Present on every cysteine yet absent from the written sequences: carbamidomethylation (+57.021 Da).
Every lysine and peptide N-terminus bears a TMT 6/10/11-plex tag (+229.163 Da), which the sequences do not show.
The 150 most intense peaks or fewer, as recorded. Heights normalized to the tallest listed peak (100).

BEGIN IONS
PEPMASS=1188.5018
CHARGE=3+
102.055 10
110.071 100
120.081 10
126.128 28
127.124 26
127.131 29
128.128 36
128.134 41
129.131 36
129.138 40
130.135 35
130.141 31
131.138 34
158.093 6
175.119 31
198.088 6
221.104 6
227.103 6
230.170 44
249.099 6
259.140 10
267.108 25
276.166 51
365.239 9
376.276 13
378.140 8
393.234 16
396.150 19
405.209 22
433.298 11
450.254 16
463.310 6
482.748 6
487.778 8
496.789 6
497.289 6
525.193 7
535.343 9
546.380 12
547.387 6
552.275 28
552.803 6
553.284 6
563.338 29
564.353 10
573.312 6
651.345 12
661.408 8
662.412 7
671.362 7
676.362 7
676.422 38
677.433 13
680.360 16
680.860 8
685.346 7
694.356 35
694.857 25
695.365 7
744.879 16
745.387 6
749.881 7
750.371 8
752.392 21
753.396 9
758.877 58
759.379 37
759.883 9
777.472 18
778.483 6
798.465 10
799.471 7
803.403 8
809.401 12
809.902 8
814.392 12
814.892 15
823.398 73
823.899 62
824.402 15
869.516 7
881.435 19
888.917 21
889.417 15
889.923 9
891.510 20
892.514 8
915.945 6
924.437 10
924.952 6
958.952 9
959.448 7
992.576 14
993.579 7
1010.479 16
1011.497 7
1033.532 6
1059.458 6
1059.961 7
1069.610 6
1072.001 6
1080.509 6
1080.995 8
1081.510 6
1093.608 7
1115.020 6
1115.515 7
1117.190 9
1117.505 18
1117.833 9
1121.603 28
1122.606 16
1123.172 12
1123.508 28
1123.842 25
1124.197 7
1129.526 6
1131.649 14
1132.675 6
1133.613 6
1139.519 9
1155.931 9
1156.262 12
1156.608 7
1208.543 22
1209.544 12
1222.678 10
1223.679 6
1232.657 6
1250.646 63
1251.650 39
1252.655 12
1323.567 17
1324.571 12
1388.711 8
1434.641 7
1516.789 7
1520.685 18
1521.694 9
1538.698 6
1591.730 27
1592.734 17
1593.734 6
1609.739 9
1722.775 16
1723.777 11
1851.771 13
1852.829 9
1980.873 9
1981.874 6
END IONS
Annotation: y(1) 175.119; y(2) 276.166; y(3) 405.209; y(4) 552.275; y(5) 651.345; y(6) 752.392; y(7) 881.435; y(8) 1010.479; y(9) 1139.519; b(1) 393.234; b(2) 450.254; b(3) 563.338; b(4) 676.422; b(5) 777.472; b(6) 891.510; b(8) 1121.603; b(9) 1250.646; b(10)++ 694.356; b(11)++ 758.877; b(12)++ 823.398; b(13)++ 888.917; b(14)++ 924.437; y(1)-NH3 158.093; y(2)-NH3 259.140; y(10)-H3PO4 1208.543; y(11)-H3PO4 1323.567; b(10)-H2O++ 685.346; b(12)-H2O++ 814.392; b(12)-NH3++ 814.892; b(15)-H3PO4++ 958.952; a(1) 365.239; a(3) 535.343; a(8) 1093.608; internal EH-H2O 249.099; internal EH 267.108; internal EEH-H2O 378.140; internal EEH 396.150; internal EEHE 525.193; imm(E) 102.055; imm(H) 110.071; imm(F) 120.081; cleaved tag 230.170; reporter ion 126.128; reporter ion 127.124; reporter ion 127.131; reporter ion 128.128; reporter ion 128.134; reporter ion 129.131; reporter ion 129.138; reporter ion 130.135; reporter ion 130.141; reporter ion 131.138; b(10)++ M+1 694.857; b(10)++ M+2 695.365; y(6) M+1 753.396; b(11)++ M+1 759.379; b(11)++ M+2 759.883; b(12)++ M+1 823.899; b(12)++ M+2 824.402; b(13)++ M+1 889.417; b(13)++ M+2 889.923; b(6) M+1 892.514; b(15)-H3PO4++ M+1 959.448; b(8) M+1 1122.606; y(10)-H3PO4 M+1 1209.544; b(9) M+1 1251.650; b(9) M+2 1252.655; y(11)-H3PO4 M+1 1324.571
Call: YGLLTNTEEHEEMAS[+79.9663]QDS[+79.9663]EEETVFETR
Posterior probability: 0.99
PTMs: phosphorylation on S15 and phosphorylation on S18
Elemental formula: C140[13C]4H222N35[15N]O63P2S
Precursor mass error: +7.3 ppm
Explained intensity: 68%
Measured neutral mass: 3562.484 Da
Residues whose order the peaks leave open: T7-E8, S15-S18

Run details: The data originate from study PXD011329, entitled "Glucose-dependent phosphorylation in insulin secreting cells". The sample is from Rattus norvegicus. Recorded for this sample: strain: INS-1E; material: cell lysate; medium: Krebs-Ringer bicarbonate HEPES buffer; extract: TiO2 phosphopeptide-enriched; multiplexed conditions: high glucose 16.7 mM and low glucose 2.5 mM at 5, 30 and 60 min. The digest was prepared with trypsin. Analysis was carried out on LTQ Orbitrap Elite.